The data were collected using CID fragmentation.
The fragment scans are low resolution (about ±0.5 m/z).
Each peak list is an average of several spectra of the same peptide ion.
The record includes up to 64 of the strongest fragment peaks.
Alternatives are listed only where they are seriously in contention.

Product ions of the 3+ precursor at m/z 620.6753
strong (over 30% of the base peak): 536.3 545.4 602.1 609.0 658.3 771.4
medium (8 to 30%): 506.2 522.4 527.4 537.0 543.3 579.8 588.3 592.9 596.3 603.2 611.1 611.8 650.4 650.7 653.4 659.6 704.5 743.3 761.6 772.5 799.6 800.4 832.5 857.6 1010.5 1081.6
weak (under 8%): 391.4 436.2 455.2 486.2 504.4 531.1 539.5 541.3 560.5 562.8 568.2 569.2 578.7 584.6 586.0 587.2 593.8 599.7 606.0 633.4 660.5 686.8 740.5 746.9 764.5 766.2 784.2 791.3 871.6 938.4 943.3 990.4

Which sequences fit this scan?
1. KFDLGSIAGTVLDPLADK (near certain)

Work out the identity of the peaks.
771.4 y7, 602.1 b12²⁺, 536.3 b11-H2O²⁺, 545.4 b11²⁺, 658.3 y6, 659.6 b13²⁺, 543.3 y5, 857.6 b17²⁺ or y17-H2O²⁺, 772.5 y7+i, 592.9 b12-H2O²⁺, 800.4 b16²⁺, 743.3 b7-H2O, 761.6 b7, 650.4 y13²⁺ or b13-H2O²⁺, 832.5 b8, 764.5 b15²⁺, 990.4 b10, 504.4 b4